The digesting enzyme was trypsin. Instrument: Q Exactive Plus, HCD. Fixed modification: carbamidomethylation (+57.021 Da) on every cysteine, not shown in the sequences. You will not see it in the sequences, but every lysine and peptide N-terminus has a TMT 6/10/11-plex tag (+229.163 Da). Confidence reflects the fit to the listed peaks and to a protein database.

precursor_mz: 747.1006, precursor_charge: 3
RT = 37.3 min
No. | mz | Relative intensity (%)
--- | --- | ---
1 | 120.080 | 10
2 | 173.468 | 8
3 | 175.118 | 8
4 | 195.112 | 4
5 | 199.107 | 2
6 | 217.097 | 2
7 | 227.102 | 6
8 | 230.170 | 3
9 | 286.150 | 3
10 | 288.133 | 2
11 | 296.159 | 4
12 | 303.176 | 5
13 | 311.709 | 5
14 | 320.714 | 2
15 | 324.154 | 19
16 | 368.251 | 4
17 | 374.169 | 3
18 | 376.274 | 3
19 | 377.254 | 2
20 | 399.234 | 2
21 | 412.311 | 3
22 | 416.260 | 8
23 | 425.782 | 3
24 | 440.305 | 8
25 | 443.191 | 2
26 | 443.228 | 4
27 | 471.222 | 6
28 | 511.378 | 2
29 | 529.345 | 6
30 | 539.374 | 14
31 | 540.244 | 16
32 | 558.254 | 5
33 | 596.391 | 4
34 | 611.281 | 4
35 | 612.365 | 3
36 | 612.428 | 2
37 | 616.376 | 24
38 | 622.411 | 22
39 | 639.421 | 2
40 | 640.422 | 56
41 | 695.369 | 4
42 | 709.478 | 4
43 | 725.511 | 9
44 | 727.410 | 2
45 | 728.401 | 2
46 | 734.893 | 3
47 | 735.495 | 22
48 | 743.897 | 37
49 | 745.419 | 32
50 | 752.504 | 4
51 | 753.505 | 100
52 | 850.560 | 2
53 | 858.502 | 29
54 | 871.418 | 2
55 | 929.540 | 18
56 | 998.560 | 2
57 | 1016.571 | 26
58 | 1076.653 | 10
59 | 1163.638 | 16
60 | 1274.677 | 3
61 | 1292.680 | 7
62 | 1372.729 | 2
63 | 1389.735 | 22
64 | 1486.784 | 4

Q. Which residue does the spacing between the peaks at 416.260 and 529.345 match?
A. Observed 113.085, residue mass 113.084, matched to leucine or isoleucine (L/I).

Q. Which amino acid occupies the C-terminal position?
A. Residue: arginine (R).

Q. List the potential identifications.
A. PIVTLPPEFSALESLLQR
Estimated probability: 0.99

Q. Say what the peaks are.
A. 120.080 -> imm. F, 175.118 -> y1, 195.112 -> int PP, 199.107 -> int PE-CO, 227.102 -> int PE, 230.170 -> tag ion, 286.150 -> y2-NH3, 303.176 -> y2, 324.154 -> int PPE, 374.169 -> int PEF, 399.234 -> y3-NH3, 412.311 -> a2, 416.260 -> y3, 440.305 -> b2, 471.222 -> int PPEF, 511.378 -> a3, 529.345 -> y4, 539.374 -> b3, 558.254 -> int PPEFS, 612.428 -> a4, 616.376 -> y5, 622.411 -> b4-H2O, 640.422 -> b4, 695.369 -> y12^2, 725.511 -> a5, 727.410 -> y6-H2O, 734.893 -> y13-H2O^2, 735.495 -> b5-H2O, 743.897 -> y13^2, 745.419 -> y6, 753.505 -> b5, 850.560 -> b6, 858.502 -> y7, 929.540 -> y8, 998.560 -> y9-H2O, 1016.571 -> y9, 1076.653 -> b8, 1163.638 -> y10, 1274.677 -> y11-H2O, 1292.680 -> y11, 1389.735 -> y12, 1486.784 -> y13

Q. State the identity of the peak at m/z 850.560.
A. Peak m/z 850.560 -> b6: the first 6 residues (PIVTLP), charge 1+.